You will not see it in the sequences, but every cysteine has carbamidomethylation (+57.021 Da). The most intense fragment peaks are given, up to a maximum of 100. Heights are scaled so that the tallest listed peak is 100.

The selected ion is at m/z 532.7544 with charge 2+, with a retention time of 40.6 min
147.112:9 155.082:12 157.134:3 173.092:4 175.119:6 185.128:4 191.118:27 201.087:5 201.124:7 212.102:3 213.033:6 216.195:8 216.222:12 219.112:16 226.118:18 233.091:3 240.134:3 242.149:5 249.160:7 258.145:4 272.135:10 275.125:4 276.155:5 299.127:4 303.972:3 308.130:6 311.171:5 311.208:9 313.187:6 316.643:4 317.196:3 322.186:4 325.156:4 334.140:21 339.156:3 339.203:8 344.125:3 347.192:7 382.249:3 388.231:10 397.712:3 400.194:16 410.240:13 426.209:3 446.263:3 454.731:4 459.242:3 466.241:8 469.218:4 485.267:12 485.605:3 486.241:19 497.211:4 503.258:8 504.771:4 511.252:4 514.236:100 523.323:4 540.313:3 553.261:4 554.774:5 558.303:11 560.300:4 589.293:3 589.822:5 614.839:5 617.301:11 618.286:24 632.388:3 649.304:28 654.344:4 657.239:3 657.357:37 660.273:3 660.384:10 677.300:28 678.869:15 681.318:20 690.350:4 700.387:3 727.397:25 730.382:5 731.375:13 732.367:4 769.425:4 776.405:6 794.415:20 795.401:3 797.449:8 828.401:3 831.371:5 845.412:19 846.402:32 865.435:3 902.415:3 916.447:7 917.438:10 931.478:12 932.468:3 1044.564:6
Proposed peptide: FADLN[+0.9840]DAAAR
Conf.: 98%
Modifications: deamidation on N5
Intensity explained: 19%
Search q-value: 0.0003
Protein match: Glial fibrillary acidic protein (GFAP, Q28115)
Species: Bos taurus
Observed mass: 1063.494 Da
Order taken from the database: none
Interpreted peaks: y1 175.119 | y3 317.196 | y4 388.231 | y5 503.258 | y6 618.286 | y7 731.375 | y8 846.402 | y9 917.438 | b2 219.112 | b3 334.140 | y8-H2O 828.401 | a2 191.118

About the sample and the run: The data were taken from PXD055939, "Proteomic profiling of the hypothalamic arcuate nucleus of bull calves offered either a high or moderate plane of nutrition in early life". The biological source of the sample is Bos taurus. Digestion of the proteins employed trypsin. Fragmentation was carried out by HCD, with Q Exactive HF as the instrument.